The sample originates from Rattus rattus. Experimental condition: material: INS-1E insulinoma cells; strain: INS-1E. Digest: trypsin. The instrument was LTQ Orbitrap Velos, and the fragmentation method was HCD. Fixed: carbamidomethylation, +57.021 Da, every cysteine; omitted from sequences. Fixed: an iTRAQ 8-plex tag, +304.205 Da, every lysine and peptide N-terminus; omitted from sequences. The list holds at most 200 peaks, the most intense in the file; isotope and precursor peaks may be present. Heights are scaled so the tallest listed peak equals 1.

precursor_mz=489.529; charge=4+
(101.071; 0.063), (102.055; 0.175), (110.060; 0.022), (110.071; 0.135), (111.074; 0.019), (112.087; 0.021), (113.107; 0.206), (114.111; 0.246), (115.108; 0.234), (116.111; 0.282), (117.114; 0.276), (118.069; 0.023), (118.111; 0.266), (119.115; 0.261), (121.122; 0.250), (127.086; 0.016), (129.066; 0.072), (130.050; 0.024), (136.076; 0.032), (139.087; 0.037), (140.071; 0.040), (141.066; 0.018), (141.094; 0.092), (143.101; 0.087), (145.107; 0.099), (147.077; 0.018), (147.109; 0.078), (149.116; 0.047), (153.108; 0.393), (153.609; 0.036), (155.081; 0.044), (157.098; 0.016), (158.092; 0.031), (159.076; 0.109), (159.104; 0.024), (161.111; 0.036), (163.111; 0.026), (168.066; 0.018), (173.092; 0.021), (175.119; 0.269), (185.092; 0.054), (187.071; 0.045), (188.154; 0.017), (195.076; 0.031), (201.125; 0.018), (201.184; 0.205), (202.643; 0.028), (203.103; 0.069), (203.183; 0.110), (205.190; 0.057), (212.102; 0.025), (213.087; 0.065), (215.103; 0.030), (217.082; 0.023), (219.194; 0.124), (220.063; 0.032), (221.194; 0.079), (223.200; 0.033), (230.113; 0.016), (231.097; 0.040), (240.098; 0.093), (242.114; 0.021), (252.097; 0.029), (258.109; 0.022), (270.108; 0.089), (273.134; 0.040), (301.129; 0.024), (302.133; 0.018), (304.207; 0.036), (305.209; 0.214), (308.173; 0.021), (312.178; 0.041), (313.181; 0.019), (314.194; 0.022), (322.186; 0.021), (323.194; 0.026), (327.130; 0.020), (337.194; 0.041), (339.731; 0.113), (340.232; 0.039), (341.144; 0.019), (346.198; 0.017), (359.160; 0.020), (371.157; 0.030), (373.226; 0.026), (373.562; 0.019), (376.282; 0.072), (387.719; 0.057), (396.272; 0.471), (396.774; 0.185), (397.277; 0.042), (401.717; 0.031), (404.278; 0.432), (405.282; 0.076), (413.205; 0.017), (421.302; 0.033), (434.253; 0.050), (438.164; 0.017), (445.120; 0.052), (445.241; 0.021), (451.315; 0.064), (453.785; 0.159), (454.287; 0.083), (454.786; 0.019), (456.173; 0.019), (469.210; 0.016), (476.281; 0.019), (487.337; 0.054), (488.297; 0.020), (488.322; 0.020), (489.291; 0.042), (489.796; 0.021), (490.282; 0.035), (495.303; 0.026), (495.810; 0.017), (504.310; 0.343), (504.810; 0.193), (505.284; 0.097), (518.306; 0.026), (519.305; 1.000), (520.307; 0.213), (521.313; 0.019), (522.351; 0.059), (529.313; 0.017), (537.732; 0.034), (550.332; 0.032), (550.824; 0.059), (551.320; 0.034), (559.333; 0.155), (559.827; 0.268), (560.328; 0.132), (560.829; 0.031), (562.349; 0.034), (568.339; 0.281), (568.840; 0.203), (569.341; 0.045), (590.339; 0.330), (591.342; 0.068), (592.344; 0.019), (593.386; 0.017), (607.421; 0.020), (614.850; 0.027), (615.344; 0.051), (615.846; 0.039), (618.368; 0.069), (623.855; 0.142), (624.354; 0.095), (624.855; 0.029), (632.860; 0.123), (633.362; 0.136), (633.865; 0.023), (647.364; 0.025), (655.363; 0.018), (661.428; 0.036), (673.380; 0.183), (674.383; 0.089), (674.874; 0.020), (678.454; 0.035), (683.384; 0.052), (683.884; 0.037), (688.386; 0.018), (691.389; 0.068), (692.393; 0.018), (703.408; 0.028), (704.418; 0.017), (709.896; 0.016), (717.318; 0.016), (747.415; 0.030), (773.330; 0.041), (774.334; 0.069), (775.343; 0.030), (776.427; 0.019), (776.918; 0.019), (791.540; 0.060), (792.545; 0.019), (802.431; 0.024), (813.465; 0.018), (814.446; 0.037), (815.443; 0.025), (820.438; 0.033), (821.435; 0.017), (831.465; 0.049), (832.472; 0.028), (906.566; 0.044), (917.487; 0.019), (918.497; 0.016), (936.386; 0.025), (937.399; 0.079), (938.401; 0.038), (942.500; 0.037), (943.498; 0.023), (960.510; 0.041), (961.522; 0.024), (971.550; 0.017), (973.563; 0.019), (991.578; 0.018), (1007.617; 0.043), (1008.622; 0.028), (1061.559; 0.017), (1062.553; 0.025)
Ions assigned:
101.071	imm(Q)
102.055	imm(E)
112.087	imm(R-17)
113.107	tag reporter
114.111	tag reporter
115.108	tag reporter
116.111	tag reporter
117.114	tag reporter
118.111	tag reporter
119.115	tag reporter
121.122	tag reporter
155.081	AT-18 internal
158.092	y1-17
159.076	DA-28 internal
173.092	AT internal
175.119	y1
187.071	DA internal
203.103	TE-28 internal
212.102	QT-18 internal
213.087	TE-18 internal
217.082	TD internal
230.113	QT internal
231.097	TE internal
240.098	EQ-18 internal
258.109	EQ internal
302.133	ATE internal
304.207	y2^2
305.209	whole tag
339.731	y3^2
340.232	y3^2 isotope
341.144	TEQ-18 internal
359.160	TEQ internal
376.282	a1
396.272	y4^2
396.774	y4^2 isotope
397.277	y4^2 2nd isotope
404.278	b1
405.282	b1 isotope
453.785	y5^2
454.287	y5^2 isotope
454.786	y5^2 2nd isotope
495.303	y6-18^2
495.810	y6-18^2 isotope
504.310	y6^2
504.810	y6^2 isotope
519.305	b2
520.307	b2 isotope
521.313	b2 2nd isotope
559.333	y7-18^2
559.827	y7-17^2
560.328	y7-17^2 isotope
560.829	y7-17^2 2nd isotope
562.349	a3
568.339	y7^2
568.840	y7^2 isotope
569.341	y7^2 2nd isotope
590.339	b3
591.342	b3 isotope
592.344	b3 2nd isotope
607.421	y2
623.855	y8-18^2
624.354	y8-18^2 isotope
624.855	y8-18^2 2nd isotope
632.860	y8^2
633.362	y8^2 isotope
633.865	y8^2 2nd isotope
661.428	y3-17
673.380	b4-18
674.383	b4-18 isotope
674.874	y9-17^2
678.454	y3
683.384	y9^2
683.884	y9^2 isotope
691.389	b4
692.393	b4 isotope
709.896	y10-18^2
776.427	y11^2
776.918	y11^2 isotope
791.540	y4
792.545	y4 isotope
802.431	b5-18
820.438	b5
821.435	b5 isotope
906.566	y5
1007.617	y6
1008.622	y6 isotope
Match: VDATEQTDLAKR, secure
Formula: C69[13C]14H143N23[15N]2O28
Calculated monoisotopic mass: 1954.0945 Da
Share of listed intensity explained: 68%
From protein: Protein disulfide-isomerase A4 (Pdia4, P38659)
Residues whose order the peaks leave open: none